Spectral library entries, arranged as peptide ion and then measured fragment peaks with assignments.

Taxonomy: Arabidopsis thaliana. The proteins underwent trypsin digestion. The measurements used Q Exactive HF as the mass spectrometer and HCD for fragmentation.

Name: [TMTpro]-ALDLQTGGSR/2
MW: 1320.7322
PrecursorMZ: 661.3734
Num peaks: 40
110.072 49
112.087 12 imm(R-NH3)
158.093 15 y1-NH3
175.119 38 y1
230.171 40
232.177 10
305.214 30 whole tag
321.699 21
348.257 11 a1
350.209 18
376.252 25 b1
378.720 28
392.247 25
413.231 20
444.738 39
451.320 40
458.735 31
477.242 9 y5
477.753 18
505.331 39
509.260 24
523.257 46
548.374 11
562.315 19
589.307 15
604.363 42 b3
637.384 15
642.390 18
645.426 16
717.447 11 b4
718.384 100 y7
724.416 23
837.501 10
1148.597 11
1149.599 17
1161.604 15
1162.604 21
1164.612 36
1165.616 50
1166.620 73
Probability correct: 99%

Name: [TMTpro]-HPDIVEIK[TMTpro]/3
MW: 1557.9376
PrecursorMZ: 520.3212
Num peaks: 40
102.056 5 imm(E)
110.072 10 imm(H)
120.081 4
136.076 12
175.119 8
185.093 4 int. PD-CO
207.643 8
213.087 31 int. PD
221.641 8 b1(2+)
230.171 14
291.688 4
298.176 6
299.062 5
305.214 18 whole tag
326.171 6 int. PDI
327.179 4
327.680 100 b3(2+)
370.225 13
384.223 11 b4(2+)
388.288 6
404.283 8
414.279 18 a1
418.299 4
419.258 4
420.240 4
442.274 52 b1
450.317 4
451.320 51 y1
491.315 5
508.344 4
564.405 15 y2
567.348 4
604.407 3
605.321 4
654.353 10 b3
675.436 4 y3-H2O
693.447 11 y3
792.515 4 y4
883.467 4
884.471 4
Probability correct: 99%